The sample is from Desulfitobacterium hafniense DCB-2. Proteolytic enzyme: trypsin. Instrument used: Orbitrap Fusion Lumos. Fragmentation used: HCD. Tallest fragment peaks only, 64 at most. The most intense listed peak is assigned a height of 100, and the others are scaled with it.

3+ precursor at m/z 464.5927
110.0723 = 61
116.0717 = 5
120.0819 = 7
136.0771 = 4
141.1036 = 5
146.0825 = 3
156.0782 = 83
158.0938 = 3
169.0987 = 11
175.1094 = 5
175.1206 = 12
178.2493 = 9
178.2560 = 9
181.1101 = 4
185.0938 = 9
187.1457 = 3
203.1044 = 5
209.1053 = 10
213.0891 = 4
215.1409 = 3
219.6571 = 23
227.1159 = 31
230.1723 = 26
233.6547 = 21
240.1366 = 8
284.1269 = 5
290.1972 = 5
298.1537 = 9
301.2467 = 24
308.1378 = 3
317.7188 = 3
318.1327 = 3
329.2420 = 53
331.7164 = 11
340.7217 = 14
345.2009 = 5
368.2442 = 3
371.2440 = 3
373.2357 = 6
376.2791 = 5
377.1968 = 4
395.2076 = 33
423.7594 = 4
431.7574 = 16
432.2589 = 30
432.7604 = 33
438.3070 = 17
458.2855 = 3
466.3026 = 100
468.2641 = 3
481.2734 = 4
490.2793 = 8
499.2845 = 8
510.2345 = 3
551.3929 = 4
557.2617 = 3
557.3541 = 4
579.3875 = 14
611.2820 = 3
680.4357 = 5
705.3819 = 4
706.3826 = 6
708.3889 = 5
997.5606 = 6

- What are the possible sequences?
  [TMT6plex]-VHLTTTDPAAH, 99%

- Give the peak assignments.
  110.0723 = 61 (Imm-H)
116.0717 = 5 (?)
120.0819 = 7 (?)
136.0771 = 4 (?)
141.1036 = 5 (PA-CO internal)
146.0825 = 3 (?)
156.0782 = 83 (y1+)
158.0938 = 3 (?)
169.0987 = 11 (PA internal)
175.1094 = 5 (TT-CO internal)
175.1206 = 12 (?)
178.2493 = 9 (?)
178.2560 = 9 (?)
181.1101 = 4 (?)
185.0938 = 9 (DP-CO internal)
187.1457 = 3 (LT-CO internal)
203.1044 = 5 (TT internal)
209.1053 = 10 (y2-H2O+)
213.0891 = 4 (DP internal)
215.1409 = 3 (LT internal)
219.6571 = 23 (?)
227.1159 = 31 (y2+)
230.1723 = 26 (whole tag)
233.6547 = 21 (b2++)
240.1366 = 8 (PAA internal)
284.1269 = 5 (DPA internal)
290.1972 = 5 (b3++)
298.1537 = 9 (y3+)
301.2467 = 24 (a1+)
308.1378 = 3 (?)
317.7188 = 3 (?)
318.1327 = 3 (TTD internal)
329.2420 = 53 (b1+)
331.7164 = 11 (b4-H2O++)
340.7217 = 14 (b4++)
345.2009 = 5 (?)
368.2442 = 3 (?)
371.2440 = 3 (?)
373.2357 = 6 (?)
376.2791 = 5 (?)
377.1968 = 4 (y4-H2O+)
395.2076 = 33 (y4+)
423.7594 = 4 (?)
431.7574 = 16 (?)
432.2589 = 30 (?)
432.7604 = 33 (b6-H2O++)
438.3070 = 17 (a2+)
458.2855 = 3 (?)
466.3026 = 100 (b2+)
468.2641 = 3 (?)
481.2734 = 4 (?)
490.2793 = 8 (b7-H2O++)
499.2845 = 8 (b7++)
510.2345 = 3 (y5+)
551.3929 = 4 (a3+)
557.2617 = 3 (?)
557.3541 = 4 (?)
579.3875 = 14 (b3+)
611.2820 = 3 (y6+)
680.4357 = 5 (b4+)
705.3819 = 4 (?)
706.3826 = 6 (?)
708.3889 = 5 (?)
997.5606 = 6 (b7+)